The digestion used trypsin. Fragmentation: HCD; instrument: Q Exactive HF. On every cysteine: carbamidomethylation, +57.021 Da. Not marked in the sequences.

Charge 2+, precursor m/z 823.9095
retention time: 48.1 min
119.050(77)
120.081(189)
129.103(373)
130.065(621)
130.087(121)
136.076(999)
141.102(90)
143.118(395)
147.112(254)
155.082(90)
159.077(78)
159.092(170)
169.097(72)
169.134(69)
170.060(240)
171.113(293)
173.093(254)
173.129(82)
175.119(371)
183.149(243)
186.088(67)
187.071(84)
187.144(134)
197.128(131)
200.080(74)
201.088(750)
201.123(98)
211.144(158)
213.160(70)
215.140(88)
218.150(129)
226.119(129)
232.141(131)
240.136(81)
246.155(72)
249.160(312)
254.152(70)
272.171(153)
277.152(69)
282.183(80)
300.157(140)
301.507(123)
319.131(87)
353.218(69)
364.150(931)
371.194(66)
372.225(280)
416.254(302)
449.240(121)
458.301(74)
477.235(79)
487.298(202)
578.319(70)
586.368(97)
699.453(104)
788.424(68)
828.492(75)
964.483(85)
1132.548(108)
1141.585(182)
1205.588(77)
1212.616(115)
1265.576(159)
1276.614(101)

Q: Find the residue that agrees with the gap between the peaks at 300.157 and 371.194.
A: The spacing of 71.037 matches alanine (A), whose residue mass is 71.037.

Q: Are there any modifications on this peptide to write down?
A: Yes, it has oxidation on M8.

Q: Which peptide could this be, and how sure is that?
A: {"AVEAADDM[Oxidation]ELVAALGR": 0.99}

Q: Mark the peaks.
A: 175.119 (y1), 232.141 (y2), 487.298 (y5), 586.368 (y6), 699.453 (y7), 828.492 (y8), 1205.588 (y11), 1276.614 (y12), 171.113 (b2), 300.157 (b3), 371.194 (b4), 1141.585 (y11-CH4SO), 1212.616 (y12-CH4SO), 143.118 (a2)